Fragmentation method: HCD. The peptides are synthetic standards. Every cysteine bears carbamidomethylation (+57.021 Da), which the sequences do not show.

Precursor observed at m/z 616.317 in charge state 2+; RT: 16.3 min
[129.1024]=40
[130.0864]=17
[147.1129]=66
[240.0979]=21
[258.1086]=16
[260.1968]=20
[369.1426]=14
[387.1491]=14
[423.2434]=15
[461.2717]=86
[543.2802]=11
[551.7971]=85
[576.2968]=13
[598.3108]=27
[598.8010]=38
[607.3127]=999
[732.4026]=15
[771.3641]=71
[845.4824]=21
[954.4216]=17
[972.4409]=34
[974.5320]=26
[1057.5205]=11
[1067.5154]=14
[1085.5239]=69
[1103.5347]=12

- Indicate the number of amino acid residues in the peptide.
  The peptide is 11 residues long.

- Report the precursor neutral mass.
  The expression (m/z − 1.00728) × 2 evaluates to 1230.619 Da.

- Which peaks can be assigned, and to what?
  y1-H2O	129.1024
y1-NH3	130.0864
y1	147.1129
b2-H2O	240.0979
b2	258.1086
y2	260.1968
b3-H2O	369.1426
b3	387.1491
y8++	423.2434
y5	461.2717
y10-NH3++	543.2802
y10++	551.7971
y6	576.2968
precursor-H2O++	607.3127
y7	732.4026
b6	771.3641
y8	845.4824
b9-H2O	954.4216
b9	972.4409
y9	974.5320
b10-H2O	1067.5154
b10	1085.5239

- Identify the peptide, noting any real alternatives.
  EQEIRDGGSLK
Reliability: 99%

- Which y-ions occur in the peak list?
  y1, y2, y5, y6, y7, y8, y9 and y10.

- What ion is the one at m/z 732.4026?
  m/z: 732.4026 | Ion: y7 | Description: the last 7 residues (RDGGSLK), charge 1+

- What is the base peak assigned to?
  The m/z 607.3127 peak is precursor-H2O++, meaning the whole peptide after loss of water.